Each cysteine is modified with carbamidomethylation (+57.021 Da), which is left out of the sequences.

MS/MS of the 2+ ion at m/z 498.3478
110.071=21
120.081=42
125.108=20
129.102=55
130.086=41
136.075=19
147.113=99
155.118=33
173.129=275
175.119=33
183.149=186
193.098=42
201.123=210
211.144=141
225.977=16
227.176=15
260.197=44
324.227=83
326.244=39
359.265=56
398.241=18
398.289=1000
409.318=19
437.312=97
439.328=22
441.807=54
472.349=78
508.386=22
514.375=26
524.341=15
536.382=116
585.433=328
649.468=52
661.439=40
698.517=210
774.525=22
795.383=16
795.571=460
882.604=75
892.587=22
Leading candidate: LSPLLLVLK (99%)
Molecular formula: C49H90N10O11
Monoisotopic mass: 994.6791 Da
Precursor mass error: +2.0 ppm
Intensity explained: 90%
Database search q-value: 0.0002
Observed mass: 994.681 Da
Order not fixed by the main ion series: none
Assignments:
110.071=21 "?"
120.081=42 "?"
125.108=20 "?"
129.102=55 "y1-H2O"
130.086=41 "y1-NH3"
136.075=19 "?"
147.113=99 "y1"
155.118=33 "?"
173.129=275 "a2"
175.119=33 "?"
183.149=186 "internal-PL-CO"
193.098=42 "?"
201.123=210 "b2"
211.144=141 "internal-PL"
225.977=16 "?"
227.176=15 "internal-LL"
260.197=44 "y2"
324.227=83 "internal-PLL"
326.244=39 "internal-LLV"
359.265=56 "y3"
398.241=18 "?"
398.289=1000 "y7++"
409.318=19 "?"
437.312=97 "internal-PLLL"
439.328=22 "internal-LLLV"
441.807=54 "y8++"
472.349=78 "y4"
508.386=22 "?"
514.375=26 "?"
524.341=15 "b5"
536.382=116 "internal-PLLLV"
585.433=328 "y5"
649.468=52 "internal-PLLLVL"
661.439=40 "?"
698.517=210 "y6"
774.525=22 "?"
795.383=16 "?"
795.571=460 "y7"
882.604=75 "y8"
892.587=22 "?"

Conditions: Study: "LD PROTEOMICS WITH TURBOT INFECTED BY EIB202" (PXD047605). Derived from Scophthalmus maximus. Sample details: material: liver lipid droplets; time: 48 hours post-injection; treatment: PBS injection (control). The protease used was trypsin. Spectra were recorded on Q Exactive HF using HCD fragmentation.